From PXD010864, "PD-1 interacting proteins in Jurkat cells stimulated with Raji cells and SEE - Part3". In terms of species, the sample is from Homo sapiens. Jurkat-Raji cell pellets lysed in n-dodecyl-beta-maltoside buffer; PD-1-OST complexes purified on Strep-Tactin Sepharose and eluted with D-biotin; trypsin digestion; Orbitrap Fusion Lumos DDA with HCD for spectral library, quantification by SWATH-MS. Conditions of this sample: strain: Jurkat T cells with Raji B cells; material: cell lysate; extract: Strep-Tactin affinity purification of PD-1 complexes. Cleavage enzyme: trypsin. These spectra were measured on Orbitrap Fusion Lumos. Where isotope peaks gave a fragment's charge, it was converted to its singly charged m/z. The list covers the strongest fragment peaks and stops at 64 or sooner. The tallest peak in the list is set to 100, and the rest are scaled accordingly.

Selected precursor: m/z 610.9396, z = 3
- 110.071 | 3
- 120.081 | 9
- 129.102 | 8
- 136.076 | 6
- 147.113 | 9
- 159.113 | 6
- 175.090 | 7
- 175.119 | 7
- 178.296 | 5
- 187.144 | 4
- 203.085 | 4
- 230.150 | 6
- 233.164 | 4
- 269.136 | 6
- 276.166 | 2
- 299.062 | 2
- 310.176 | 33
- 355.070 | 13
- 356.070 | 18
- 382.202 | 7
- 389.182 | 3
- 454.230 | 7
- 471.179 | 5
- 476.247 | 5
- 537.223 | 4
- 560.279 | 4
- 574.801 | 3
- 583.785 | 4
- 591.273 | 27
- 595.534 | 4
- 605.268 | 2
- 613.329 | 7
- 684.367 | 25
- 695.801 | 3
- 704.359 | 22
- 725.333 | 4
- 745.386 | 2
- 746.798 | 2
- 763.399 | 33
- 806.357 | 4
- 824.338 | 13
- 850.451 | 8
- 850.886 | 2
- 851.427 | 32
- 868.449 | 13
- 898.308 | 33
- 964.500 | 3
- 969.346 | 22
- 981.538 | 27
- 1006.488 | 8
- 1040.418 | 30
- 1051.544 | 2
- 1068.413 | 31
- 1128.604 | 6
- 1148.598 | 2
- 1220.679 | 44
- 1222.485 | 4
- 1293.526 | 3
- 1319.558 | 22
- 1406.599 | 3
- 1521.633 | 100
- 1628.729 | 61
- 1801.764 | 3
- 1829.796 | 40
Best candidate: MAPYQGPDAVPGALDYK plus a calcium ion in place of two protons (+37.947 Da), site not determined - 0.90
Protein: Alpha-actinin-4 (ACTN4, O43707)
Protein positions: 883-899
Protein's organism: Homo sapiens
Assigned peaks:
y(1)-H2O: 129.102
Imm-Y: 136.076
y(1): 147.113
a(2): 175.090
b(2): 203.085
y(2): 310.176
y(7) 2+: 382.202
int(PYQ): 389.182
int(PGALD): 454.230
prec-NH3 3+: 605.268
y(7)-H2O: 745.386
y(7): 763.399
y(15)-NH3 2+: 806.357
b(8): 898.308
b(9): 969.346
a(10): 1040.418
b(10): 1068.413
b(12): 1222.485
b(13): 1293.526
b(14): 1406.599
b(15): 1521.633
y(15): 1628.729